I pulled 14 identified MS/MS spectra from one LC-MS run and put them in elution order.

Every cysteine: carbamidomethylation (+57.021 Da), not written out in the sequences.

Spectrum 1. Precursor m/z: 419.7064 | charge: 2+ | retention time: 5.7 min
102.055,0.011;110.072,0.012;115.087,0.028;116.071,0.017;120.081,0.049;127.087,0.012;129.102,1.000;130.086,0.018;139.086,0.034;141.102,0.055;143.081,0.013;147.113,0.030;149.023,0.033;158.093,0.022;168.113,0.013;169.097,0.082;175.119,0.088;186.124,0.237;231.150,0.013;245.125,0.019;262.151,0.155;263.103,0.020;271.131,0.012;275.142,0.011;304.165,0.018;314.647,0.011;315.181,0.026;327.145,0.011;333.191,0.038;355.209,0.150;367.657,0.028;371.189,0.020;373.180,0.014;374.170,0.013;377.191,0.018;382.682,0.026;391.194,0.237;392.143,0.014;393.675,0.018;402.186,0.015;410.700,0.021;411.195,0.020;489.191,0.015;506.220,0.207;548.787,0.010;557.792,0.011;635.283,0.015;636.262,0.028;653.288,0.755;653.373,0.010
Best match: GKFDESR
Reliability: 0.99
Mods: none
Calculated mass: 837.3981 Da
Observed mass: 837.398 Da
Residues whose order the peaks leave open: G1-K2
Marked peaks:
653.288: y5
391.194: y3
186.124: b2
506.220: y4
262.151: y2
175.119: y1
169.097: b2-17
120.081: imm F
333.191: b3
636.262: y5-17
382.682: y6-17^2+
315.181: b3-18
158.093: y1-17
410.700: precursor-18^2+
411.195: precursor-17^2+
263.103: FD internal
245.125: y2-17
489.191: y4-17
635.283: y5-18
392.143: FDE internal
373.180: y3-18
374.170: y3-17
168.113: b2-18
102.055: imm E
327.145: y5^2+

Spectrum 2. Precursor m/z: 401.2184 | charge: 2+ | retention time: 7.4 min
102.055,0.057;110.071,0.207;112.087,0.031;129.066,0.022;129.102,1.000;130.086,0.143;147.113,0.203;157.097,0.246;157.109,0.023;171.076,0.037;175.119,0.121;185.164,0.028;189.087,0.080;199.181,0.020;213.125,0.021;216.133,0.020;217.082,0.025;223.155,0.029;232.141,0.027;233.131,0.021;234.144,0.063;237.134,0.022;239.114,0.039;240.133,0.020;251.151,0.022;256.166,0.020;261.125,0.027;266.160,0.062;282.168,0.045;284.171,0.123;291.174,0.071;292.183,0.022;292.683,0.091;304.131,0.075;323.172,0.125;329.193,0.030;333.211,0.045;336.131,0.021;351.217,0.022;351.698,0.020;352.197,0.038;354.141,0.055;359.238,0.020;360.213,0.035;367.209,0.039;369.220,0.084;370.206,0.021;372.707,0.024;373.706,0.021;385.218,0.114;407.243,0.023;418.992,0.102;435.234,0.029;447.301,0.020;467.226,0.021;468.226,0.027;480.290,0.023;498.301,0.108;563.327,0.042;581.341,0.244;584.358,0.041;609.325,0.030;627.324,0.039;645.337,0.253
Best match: GVM[+15.9949]LTHK
Reliability: 0.99
Mods: oxidation on M3
Calculated mass: 800.4215 Da
Observed mass: 800.422 Da
Residues whose order the peaks leave open: none
Marked peaks:
129.102: a2
645.337: y5
157.097: b2
581.341: y5-64
110.071: imm H
147.113: y1
130.086: y1-17
323.172: y5^2+
284.171: y2
385.218: y3
498.301: y4
369.220: precursor-64^2+
304.131: b3
291.174: y5-64^2+
266.160: y2-18
627.324: y5-18
239.114: TH internal
367.209: y3-18
352.197: LTH internal
261.125: M[+15.9949]L internal
372.707: y6^2+
480.290: y4-18
233.131: M[+15.9949]L-28 internal
240.133: b3-64

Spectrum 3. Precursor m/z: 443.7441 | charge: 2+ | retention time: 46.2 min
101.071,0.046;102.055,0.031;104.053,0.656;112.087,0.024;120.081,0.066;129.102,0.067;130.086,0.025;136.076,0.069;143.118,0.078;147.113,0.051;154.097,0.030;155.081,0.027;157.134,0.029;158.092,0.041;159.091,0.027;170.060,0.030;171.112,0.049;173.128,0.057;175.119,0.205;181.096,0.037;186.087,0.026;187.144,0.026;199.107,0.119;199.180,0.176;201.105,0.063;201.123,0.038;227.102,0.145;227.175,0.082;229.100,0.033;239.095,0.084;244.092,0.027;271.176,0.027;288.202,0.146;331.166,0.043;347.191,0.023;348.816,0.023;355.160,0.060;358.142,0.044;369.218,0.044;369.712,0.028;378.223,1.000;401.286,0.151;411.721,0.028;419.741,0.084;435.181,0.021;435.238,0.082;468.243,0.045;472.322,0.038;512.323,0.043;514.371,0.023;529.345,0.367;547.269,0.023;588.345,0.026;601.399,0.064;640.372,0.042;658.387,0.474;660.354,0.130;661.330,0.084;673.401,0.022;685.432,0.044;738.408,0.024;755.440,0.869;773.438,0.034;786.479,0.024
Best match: MPEQLIR
Reliability: 0.98
Mods: none
Calculated mass: 885.4742 Da
Observed mass: 885.474 Da
Residues whose order the peaks leave open: none
Marked peaks:
378.223: y6^2+
755.440: y6
104.053: imm M
658.387: y5
529.345: y4
175.119: y1
401.286: y3
288.202: y2
227.102: PE internal
199.107: PE-28 internal
201.105: a2
355.160: PEQ internal
101.071: imm Q
468.243: PEQL internal
358.142: b3
369.218: y6-18^2+
512.323: y4-17
640.372: y5-18
158.092: y1-17
229.100: b2
102.055: imm E
369.712: y6-17^2+
271.176: y2-17
738.408: y6-17
112.087: imm R-17
Further peaks fit a co-eluting peptide: LLLAEAEK, 2+, precursor 443.77. Ions: y1 147.113, b2 227.175, y3 347.191, y5 547.269, y6 660.354, y7 773.438

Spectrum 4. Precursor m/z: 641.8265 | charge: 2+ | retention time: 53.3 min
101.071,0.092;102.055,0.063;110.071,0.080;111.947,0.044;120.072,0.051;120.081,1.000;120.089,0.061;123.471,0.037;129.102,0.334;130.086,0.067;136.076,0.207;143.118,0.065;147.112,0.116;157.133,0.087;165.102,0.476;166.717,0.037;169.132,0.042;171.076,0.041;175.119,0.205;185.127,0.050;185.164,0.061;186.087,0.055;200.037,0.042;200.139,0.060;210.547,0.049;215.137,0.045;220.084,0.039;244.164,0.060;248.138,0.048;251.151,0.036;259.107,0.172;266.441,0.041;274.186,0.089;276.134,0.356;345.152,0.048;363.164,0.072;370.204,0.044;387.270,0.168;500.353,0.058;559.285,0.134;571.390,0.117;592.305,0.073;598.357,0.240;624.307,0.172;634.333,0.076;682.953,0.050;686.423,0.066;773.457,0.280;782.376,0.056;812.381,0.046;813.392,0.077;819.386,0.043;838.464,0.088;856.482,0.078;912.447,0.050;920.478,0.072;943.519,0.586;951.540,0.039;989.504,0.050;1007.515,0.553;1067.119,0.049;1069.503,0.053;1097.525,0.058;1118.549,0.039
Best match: FQSM[+15.9949]SDAIIVR
Reliability: 0.99
Mods: oxidation on M4
Calculated mass: 1281.6387 Da
Observed mass: 1281.638 Da
Residues whose order the peaks leave open: F1-Q2
Marked peaks:
120.081: imm F
943.519: y9-64
1007.515: y9
276.134: b2
773.457: y7
175.119: y1
259.107: b2-17
387.270: y3
559.285: y10-18^2+
571.390: y5
101.071: imm Q
274.186: y2
157.133: AI-28 internal
856.482: y8-64
363.164: b3
920.478: y8
686.423: y6
500.353: y4
185.127: AI internal
989.504: y9-18
248.138: a2
345.152: b3-18
1118.549: y10-17

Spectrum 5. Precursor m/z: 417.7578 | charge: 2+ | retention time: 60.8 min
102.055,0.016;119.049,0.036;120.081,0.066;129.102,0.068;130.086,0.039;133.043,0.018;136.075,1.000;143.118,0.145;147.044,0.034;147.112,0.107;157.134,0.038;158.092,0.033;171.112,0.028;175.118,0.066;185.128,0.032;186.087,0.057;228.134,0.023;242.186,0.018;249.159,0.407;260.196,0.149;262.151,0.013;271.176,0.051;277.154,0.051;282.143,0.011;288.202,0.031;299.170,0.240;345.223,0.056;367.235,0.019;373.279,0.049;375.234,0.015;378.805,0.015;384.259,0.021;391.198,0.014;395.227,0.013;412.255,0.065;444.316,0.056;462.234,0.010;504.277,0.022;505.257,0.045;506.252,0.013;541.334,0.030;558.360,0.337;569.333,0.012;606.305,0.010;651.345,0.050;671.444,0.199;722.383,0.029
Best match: YLNALLK
Reliability: 0.99
Mods: none
Calculated mass: 833.5011 Da
Observed mass: 833.501 Da
Residues whose order the peaks leave open: none
Marked peaks:
136.075: imm Y
249.159: a2
558.360: y5
299.170: LNA internal
671.444: y6
260.196: y2
147.112: y1
129.102: y1-18
412.255: LNAL internal
186.087: NA internal
444.316: y4
277.154: b2
373.279: y3
130.086: y1-17
157.134: AL-28 internal
158.092: NA-28 internal
185.128: AL internal
541.334: y5-17
228.134: LN internal
242.186: y2-18
391.198: b3
462.234: b4

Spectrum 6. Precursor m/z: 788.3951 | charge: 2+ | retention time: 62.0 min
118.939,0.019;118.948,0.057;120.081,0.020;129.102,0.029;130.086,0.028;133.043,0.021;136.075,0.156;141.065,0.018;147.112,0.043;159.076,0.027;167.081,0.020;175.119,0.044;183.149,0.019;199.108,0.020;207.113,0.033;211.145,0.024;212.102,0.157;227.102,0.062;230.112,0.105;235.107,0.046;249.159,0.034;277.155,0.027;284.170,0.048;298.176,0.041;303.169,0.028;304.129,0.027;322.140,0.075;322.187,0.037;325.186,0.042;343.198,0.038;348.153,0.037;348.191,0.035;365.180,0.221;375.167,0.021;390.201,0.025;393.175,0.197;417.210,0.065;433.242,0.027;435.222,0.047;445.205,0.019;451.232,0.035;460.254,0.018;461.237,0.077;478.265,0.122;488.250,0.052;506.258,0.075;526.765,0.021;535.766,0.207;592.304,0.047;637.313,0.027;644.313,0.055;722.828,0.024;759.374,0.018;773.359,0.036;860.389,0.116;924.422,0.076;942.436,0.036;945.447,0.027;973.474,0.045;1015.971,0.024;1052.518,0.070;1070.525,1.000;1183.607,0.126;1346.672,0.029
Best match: ASAYLPLSESCIHK
Reliability: 0.99
Mods: only the fixed ones
Calculated mass: 1574.7763 Da
Observed mass: 1574.776 Da
Residues whose order the peaks leave open: A1-S2, S10-I12
Marked peaks:
1070.525: y9
365.180: a4
535.766: y9^2+
393.175: b4
212.102: b3-18
136.075: imm Y
1183.607: y10
478.265: a5
860.389: y7
230.112: b3
506.258: b5
322.140: SAY internal
1052.518: y9-18
644.313: y5
488.250: b5-18
284.170: y2
592.304: y10^2+
435.222: SAYL internal
235.107: AY internal
973.474: y8
147.112: y1
298.176: PLS internal
773.359: y6
348.191: AYL internal
249.159: YL-28 internal
207.113: AY-28 internal
1346.672: y11
129.102: y1-18
130.086: y1-17
277.155: YL internal
159.076: b2
304.129: SAY-18 internal
211.145: LP internal
133.043: imm C(cam)
526.765: y9-18^2+
375.167: b4-18
183.149: LP-28 internal
141.065: b2-18

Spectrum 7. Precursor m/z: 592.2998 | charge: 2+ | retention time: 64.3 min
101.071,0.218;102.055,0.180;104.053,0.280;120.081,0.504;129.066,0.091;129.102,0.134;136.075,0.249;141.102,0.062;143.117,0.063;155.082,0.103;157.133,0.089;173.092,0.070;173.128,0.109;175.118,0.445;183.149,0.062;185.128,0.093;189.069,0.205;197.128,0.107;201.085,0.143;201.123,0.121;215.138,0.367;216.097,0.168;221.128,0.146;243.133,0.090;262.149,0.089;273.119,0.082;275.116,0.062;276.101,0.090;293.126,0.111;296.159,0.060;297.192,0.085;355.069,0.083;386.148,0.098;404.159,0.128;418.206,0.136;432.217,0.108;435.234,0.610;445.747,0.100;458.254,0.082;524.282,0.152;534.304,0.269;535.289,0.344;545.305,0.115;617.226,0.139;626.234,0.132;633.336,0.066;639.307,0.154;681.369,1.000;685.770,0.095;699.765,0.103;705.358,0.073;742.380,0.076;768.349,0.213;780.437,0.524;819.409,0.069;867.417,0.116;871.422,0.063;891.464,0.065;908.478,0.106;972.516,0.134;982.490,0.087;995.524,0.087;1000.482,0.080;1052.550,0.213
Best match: MGSQVFVPYR
Reliability: 0.99
Mods: none
Calculated mass: 1182.5856 Da
Observed mass: 1182.585 Da
Residues whose order the peaks leave open: P8-Y9
Marked peaks:
681.369: y5
435.234: y3
780.437: y6
120.081: imm F
175.118: y1
104.053: imm M
534.304: y4
136.075: imm Y
101.071: imm Q
1052.550: y9
189.069: b2
216.097: SQ internal
418.206: y3-17
404.159: b4
197.128: VP internal
386.148: b4-18
276.101: b3
995.524: y8
273.119: GSQ internal
891.464: y7-17

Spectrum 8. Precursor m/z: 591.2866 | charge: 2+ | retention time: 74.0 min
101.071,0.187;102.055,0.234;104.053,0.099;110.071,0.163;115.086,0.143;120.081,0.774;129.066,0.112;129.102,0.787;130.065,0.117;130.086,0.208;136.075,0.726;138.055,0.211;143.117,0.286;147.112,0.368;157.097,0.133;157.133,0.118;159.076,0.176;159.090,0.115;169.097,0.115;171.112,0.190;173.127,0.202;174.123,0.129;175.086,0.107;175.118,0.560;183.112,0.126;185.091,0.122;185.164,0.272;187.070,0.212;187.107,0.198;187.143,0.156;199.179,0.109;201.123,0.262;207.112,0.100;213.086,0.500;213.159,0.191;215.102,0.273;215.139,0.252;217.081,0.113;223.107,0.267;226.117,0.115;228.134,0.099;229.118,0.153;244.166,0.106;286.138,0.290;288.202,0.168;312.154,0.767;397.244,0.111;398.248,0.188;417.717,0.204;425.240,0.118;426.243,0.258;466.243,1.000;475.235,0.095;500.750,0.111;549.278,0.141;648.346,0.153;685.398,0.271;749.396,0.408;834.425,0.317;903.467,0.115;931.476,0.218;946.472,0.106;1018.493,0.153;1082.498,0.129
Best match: VDAM[+15.9949]TVM[+15.9949]NIR
Reliability: 0.99
Mods: oxidation on M4 and oxidation on M7
Calculated mass: 1180.5580 Da
Observed mass: 1180.559 Da
Residues whose order the peaks leave open: M7-N8
Marked peaks:
175.118: y1
749.396: y6
286.138: b3
215.102: b2
685.398: y6-64
187.107: a2
288.202: y2
648.346: y5
1018.493: y9-64
549.278: y4
1082.498: y9
903.467: y8-64
104.053: imm M
475.235: y8-18^2+

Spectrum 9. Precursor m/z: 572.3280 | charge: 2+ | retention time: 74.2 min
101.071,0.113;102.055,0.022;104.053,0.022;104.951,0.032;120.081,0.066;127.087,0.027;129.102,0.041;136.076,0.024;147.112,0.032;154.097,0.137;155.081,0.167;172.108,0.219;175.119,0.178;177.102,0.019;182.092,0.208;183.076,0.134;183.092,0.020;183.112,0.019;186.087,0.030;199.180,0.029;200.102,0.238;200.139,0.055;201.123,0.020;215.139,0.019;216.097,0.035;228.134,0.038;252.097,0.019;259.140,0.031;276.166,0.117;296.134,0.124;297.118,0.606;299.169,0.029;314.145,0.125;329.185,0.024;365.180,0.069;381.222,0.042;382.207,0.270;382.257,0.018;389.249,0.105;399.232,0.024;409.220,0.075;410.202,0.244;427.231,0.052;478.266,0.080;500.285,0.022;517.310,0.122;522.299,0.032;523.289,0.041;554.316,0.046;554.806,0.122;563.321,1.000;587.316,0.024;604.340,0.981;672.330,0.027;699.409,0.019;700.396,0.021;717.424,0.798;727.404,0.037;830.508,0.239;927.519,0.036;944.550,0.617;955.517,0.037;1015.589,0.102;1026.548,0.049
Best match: QANLLSQLTR
Reliability: 0.99
Mods: none
Calculated mass: 1142.6408 Da
Observed mass: 1142.641 Da
Residues whose order the peaks leave open: none
Marked peaks:
563.321: precursor-18^2+
604.340: y5
717.424: y6
944.550: y8
297.118: b3-17
410.202: b4-17
830.508: y7
200.102: b2
172.108: a2
182.092: b2-18
175.119: y1
183.076: b2-17
314.145: b3
296.134: b3-18
517.310: y4
276.166: y2
101.071: a1
389.249: y3
1015.589: y9
409.220: b4-18
200.139: NL-28 internal
427.231: b4
523.289: b5-17
228.134: NL internal
927.519: y8-17
216.097: SQ internal
522.299: b5-18
259.140: y2-17
186.087: AN internal
299.169: ANL internal
587.316: y5-17
399.232: a4
500.285: y4-17
700.396: y6-17
201.123: LS internal
183.112: LS-18 internal
215.139: LT internal
699.409: y6-18

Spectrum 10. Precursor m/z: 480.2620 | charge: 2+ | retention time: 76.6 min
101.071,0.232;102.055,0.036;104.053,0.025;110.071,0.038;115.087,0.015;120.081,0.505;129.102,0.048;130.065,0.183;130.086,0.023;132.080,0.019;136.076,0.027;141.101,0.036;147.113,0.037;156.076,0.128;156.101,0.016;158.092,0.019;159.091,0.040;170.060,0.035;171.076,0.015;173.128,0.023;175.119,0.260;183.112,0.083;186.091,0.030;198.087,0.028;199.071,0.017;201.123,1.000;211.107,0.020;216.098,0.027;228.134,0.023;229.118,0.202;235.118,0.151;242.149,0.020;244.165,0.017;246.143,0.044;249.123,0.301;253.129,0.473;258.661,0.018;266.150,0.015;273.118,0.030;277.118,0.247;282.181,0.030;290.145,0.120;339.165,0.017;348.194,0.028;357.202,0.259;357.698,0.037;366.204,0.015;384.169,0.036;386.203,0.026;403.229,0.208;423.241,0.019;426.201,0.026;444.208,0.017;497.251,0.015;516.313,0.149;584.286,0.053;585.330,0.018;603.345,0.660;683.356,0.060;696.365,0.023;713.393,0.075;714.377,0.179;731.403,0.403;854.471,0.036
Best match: DLQSLLDR
Reliability: 0.99
Mods: none
Calculated mass: 958.5084 Da
Observed mass: 958.509 Da
Residues whose order the peaks leave open: D1-L2
Marked peaks:
201.123: a2
603.345: y5
731.403: y6
175.119: y1
357.202: y6-18^2+
101.071: imm Q
403.229: y3
229.118: b2
714.377: y6-17
516.313: y4
290.145: y2
713.393: y6-18
273.118: y2-17
198.087: QS-18 internal
216.098: QS internal
386.203: y3-17
426.201: b4-18
211.107: b2-18
242.149: LQ internal
158.092: y1-17
258.661: y4^2+
585.330: y5-18
444.208: b4
339.165: b3-18
366.204: y6^2+

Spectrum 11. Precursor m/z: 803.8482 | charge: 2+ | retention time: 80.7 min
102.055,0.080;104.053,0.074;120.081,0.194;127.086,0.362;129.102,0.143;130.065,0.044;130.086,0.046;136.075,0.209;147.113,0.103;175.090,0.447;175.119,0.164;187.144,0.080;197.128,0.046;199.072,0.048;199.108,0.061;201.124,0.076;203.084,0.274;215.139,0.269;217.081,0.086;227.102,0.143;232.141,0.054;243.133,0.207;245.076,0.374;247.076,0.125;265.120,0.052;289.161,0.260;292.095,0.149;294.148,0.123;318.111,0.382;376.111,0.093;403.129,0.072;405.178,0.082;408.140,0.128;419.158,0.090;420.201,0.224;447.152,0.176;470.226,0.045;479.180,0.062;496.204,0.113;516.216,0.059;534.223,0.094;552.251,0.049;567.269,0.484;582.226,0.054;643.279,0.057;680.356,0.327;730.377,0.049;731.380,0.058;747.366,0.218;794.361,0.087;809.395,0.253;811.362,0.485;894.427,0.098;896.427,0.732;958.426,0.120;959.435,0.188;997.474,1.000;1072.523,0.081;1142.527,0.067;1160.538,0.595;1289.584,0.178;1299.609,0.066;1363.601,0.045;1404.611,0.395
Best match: AMDEYTSEIFMGGR
Reliability: 0.99
Mods: none
Calculated mass: 1605.6803 Da
Observed mass: 1605.682 Da
Residues whose order the peaks leave open: A1-M2
Marked peaks:
997.474: y9
896.427: y8
1160.538: y10
567.269: y5
175.090: a2
1404.611: y12
318.111: b3
245.076: DE internal
680.356: y6
203.084: b2
215.139: EI-28 internal
289.161: y3
809.395: y7
420.201: y4
136.075: imm Y
243.133: EI internal
120.081: imm F
1289.584: y11
447.152: b4
175.119: y1
408.140: DEY internal
247.076: MD internal
419.158: a4
217.081: SE internal
102.055: imm E
104.053: imm M
1142.527: y10-18
232.141: y2
265.120: YT internal
199.072: SE-18 internal

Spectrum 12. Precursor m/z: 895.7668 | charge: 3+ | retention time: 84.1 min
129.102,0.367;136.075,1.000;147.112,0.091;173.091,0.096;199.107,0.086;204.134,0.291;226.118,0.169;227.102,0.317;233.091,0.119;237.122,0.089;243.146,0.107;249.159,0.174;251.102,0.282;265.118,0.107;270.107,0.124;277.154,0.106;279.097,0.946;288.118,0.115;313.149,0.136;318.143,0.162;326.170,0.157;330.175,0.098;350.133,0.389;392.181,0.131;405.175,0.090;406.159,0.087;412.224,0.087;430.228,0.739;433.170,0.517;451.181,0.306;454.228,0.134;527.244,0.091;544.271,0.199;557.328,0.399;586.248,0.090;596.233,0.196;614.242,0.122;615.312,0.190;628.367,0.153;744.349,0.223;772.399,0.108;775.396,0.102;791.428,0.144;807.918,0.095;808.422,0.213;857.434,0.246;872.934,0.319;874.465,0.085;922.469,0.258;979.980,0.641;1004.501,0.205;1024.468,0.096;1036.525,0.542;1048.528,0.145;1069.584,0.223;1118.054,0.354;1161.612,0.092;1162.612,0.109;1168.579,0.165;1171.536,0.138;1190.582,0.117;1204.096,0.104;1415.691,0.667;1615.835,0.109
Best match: YDATYIDVSNKPQWFLEANPEGK
Reliability: 0.99
Mods: none
Calculated mass: 2684.2758 Da
Observed mass: 2684.279 Da
Residues whose order the peaks leave open: Y1-D2, S9-N10, P12-Q13, P20-E21
Marked peaks:
136.075: imm Y
279.097: b2
430.228: y4
1415.691: y12
979.980: y17^2+
1036.525: y18^2+
433.170: b4-18
350.133: b3
129.102: y1-18
1118.054: y19^2+
872.934: y15^2+
227.102: PE internal
451.181: b4
204.134: y2
251.102: a2
922.469: y16^2+
857.434: y8
744.349: y7
1004.501: y9
544.271: y5
596.233: b5-18
615.312: y6
249.159: YI-28 internal
226.118: PQ internal
1168.579: y20^2+
392.181: YID internal
270.107: DAT-18 internal
614.242: b5
1190.582: y10
288.118: DAT internal
772.399: y13^2+
243.146: NK internal
265.118: TY internal
277.154: YI internal
1204.096: y21^2+
330.175: SNK internal
173.091: AT internal
527.244: y5-17
147.112: y1
586.248: a5
237.122: TY-28 internal
199.107: PE-28 internal
Further peaks fit a co-eluting peptide: LSDKLSAASPVPEVQLEQYAPALEK, 3+, precursor 895.15. Ions: b5 557.328, y6 628.367, y7 791.428, y9 1048.528, b11 1069.584, y10 1161.612

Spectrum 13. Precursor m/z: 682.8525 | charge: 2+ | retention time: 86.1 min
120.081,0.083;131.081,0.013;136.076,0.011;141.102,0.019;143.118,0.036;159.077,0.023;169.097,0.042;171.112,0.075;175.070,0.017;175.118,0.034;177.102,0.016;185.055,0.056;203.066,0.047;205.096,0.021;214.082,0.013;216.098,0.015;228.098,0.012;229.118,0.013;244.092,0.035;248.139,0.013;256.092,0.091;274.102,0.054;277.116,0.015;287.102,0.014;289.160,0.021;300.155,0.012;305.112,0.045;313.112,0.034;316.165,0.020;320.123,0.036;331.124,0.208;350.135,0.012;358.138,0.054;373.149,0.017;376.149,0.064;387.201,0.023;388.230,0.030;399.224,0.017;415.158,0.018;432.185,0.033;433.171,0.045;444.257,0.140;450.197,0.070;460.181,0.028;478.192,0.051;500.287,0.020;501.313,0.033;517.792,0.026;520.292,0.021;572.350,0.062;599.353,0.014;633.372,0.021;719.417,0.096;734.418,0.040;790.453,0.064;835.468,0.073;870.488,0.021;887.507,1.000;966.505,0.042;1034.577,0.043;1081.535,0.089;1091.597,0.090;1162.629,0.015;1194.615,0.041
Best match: DSAGFPAFALVNR
Reliability: 0.99
Mods: none
Calculated mass: 1363.6884 Da
Observed mass: 1363.690 Da
Residues whose order the peaks leave open: D1-S2
Marked peaks:
887.507: y8
331.124: b4
444.257: y8^2+
719.417: y6
256.092: b3-18
1091.597: y10
120.081: imm F
450.197: a5
790.453: y7
572.350: y5
185.055: b2-18
274.102: b3
478.192: b5
203.066: b2
1034.577: y9
169.097: PA internal
175.118: y1
313.112: b4-18
501.313: y4
388.230: y3
460.181: b5-18
517.792: y9^2+
387.201: PAFA internal
159.077: SA internal
205.096: GF internal
870.488: y8-17
289.160: y2
316.165: FPA internal
500.287: PAFAL internal
141.102: PA-28 internal
175.070: a2
177.102: GF-28 internal
1162.629: y11
216.098: SAG internal
599.353: PAFALV internal
131.081: SA-28 internal
Further peaks fit a co-eluting peptide: VALDMTTLTIMR, 2+, precursor 682.87. Ions: b2 171.112, b4 399.224, y4 520.292, y5 633.372, y6 734.418, y7 835.468, y8 966.505, y9 1081.535, y10 1194.615

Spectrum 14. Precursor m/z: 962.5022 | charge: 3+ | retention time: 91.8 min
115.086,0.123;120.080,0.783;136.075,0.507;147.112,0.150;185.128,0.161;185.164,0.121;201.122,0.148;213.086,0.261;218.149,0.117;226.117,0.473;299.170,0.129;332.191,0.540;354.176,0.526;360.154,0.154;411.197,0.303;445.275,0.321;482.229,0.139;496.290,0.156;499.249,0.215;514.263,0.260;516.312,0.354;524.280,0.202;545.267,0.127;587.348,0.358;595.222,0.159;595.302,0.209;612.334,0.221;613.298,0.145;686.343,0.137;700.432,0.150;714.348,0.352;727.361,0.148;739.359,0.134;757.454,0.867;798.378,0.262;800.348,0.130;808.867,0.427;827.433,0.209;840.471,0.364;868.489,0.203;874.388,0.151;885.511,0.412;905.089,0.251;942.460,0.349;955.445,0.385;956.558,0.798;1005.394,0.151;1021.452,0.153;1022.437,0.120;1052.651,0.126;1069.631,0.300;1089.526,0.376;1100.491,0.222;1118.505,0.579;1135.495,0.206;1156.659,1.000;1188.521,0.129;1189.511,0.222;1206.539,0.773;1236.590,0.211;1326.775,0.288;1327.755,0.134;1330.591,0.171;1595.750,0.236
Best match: IAAENIDM[+15.9949]FNAPQQGISIAQGLAAINAK
Reliability: 0.99
Mods: oxidation on M8
Calculated mass: 2884.4753 Da
Observed mass: 2884.485 Da
Residues whose order the peaks leave open: I1-A2, A3-N5, P12-Q14, G15-I16, I18-A19
Marked peaks:
1156.659: y12
757.454: y8
120.080: imm F
1206.539: b11
332.191: y3
354.176: PQQ internal
226.117: PQ internal
885.511: y9
840.471: y17^2+
587.348: y6
516.312: y5
445.275: y4
411.197: NAPQ internal
1069.631: y11
1326.775: y14
1189.511: b11-17
612.334: b6
499.249: b5
595.302: b6-17
1135.495: b10
868.489: y9-17
524.280: PQQGI internal
185.128: b2
1021.452: b9
874.388: b8
147.112: y1
700.432: y7
727.361: b7
201.122: y2-17
1188.521: b11-18
299.170: QGI internal
218.149: y2

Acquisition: The sample was taken from Marchantia polymorpha. Sample details: run type: fraction series; material: thallus with rhizoids; pooled conditions: Tak-1, Tak-2, Mpfer-1, Mpmri-1; extract: strong cation exchange fractionation; fraction: SCX fraction 7. Peptides were generated by digestion with trypsin. MS/MS on Q Exactive Plus, fragmentation by HCD.